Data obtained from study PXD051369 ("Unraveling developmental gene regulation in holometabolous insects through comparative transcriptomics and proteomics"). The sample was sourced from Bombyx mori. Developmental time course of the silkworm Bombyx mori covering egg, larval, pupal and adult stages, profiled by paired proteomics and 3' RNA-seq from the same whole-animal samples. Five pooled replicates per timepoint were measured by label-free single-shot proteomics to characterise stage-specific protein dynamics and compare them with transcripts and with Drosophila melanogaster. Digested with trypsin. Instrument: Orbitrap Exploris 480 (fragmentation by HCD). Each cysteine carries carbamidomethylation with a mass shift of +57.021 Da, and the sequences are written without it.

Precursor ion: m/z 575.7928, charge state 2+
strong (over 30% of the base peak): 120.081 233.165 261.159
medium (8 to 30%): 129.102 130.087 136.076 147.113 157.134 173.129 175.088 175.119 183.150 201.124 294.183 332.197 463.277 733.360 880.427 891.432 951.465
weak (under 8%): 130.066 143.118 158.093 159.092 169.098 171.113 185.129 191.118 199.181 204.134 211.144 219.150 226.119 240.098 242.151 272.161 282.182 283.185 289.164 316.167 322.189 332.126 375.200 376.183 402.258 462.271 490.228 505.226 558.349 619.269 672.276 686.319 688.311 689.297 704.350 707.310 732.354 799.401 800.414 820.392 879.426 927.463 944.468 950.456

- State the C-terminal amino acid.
  That is arginine (R).

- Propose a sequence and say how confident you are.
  {"SLAFLEEADR": "very high"}

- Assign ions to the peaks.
  m/z 175.119: y1 +R
m/z 490.228: y4 +EAD
m/z 619.269: y5 +E
m/z 732.354: y6 +L
m/z 879.426: y7 +F
m/z 950.456: y8 +A
m/z 201.124: b2 +SL
m/z 272.161: b3 +A
m/z 158.093: y1-NH3
m/z 173.129: a2
m/z 332.197: internal LAF
m/z 120.081: F immonium

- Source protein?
  Acyl-coenzyme A oxidase (A0A8R2LY50), residues 544 to 553 (not unique: other genes encoding it, 2).

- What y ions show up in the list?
  y1, y4, y5, y6, y7 and y8.

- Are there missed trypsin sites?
  Zero missed sites.